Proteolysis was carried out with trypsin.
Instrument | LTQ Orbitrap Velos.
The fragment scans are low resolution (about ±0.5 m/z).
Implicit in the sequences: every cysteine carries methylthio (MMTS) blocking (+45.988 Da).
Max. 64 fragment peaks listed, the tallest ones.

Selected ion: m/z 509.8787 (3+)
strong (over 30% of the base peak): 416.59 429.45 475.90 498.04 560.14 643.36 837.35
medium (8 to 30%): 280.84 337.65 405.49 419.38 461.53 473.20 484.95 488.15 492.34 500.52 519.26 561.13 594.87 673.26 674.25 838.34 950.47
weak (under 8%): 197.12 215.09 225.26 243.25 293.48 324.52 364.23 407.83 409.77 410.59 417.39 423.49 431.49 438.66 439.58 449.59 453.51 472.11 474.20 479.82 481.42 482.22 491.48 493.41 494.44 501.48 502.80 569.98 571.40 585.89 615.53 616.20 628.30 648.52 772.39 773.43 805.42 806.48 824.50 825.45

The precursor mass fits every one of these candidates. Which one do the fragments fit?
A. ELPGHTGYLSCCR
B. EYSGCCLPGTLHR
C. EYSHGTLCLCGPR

Candidate A.

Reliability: 99%
Ion assignments: 643.36 is y11^2; 429.45 is y11^3; 498.04 is y8^2; 560.14 is y4; 475.90 is b9-H2O^2; 473.20 is y3; 594.87 is y10^2; 673.26 is y5; 519.26 is b10-H2O^2; 280.84 is y4^2; 561.13 is y4 M+1; 950.47 is b9-H2O; 484.95 is b9^2; 243.25 is b2; 215.09 is a2; 474.20 is y3 M+1